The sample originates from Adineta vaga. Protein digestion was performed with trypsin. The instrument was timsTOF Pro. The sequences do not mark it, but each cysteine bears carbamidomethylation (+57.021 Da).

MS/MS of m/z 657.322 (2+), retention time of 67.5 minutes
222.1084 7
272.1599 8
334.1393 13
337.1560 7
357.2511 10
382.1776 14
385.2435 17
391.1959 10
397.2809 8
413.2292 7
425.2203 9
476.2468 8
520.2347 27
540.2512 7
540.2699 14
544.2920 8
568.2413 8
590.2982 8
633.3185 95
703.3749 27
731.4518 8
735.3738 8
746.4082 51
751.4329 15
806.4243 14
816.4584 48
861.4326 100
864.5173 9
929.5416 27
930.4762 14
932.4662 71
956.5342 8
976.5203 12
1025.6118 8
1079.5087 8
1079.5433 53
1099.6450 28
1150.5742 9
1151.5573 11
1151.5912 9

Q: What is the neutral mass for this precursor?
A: That works out to 1312.629 Da: (m/z − 1.00728) × 2.

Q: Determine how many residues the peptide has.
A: 11 amino acid residues.

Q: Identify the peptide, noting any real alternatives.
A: {"YAFADILESER": "99%"}

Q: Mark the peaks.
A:
mz,ion
391.1959,y3
520.2347,y4
633.3185,y5
746.4082,y6
861.4326,y7
932.4662,y8
1079.5433,y9
540.2699,y9²⁺
1150.5742,y10
382.1776,b3
568.2413,b5
334.1393,internal FAD

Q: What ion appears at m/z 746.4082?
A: The peak at m/z 746.4082 comes from y6, that is, the last 6 residues (ILESER), charge 1+.

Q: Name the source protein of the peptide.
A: Uncharacterized protein (EDS130_LOCUS24124, A0A814UUX1, Adineta ricciae), residues 188 to 198 (shared; other genes: 9).

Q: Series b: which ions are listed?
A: b3 and b5.

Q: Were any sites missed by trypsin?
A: No missed sites.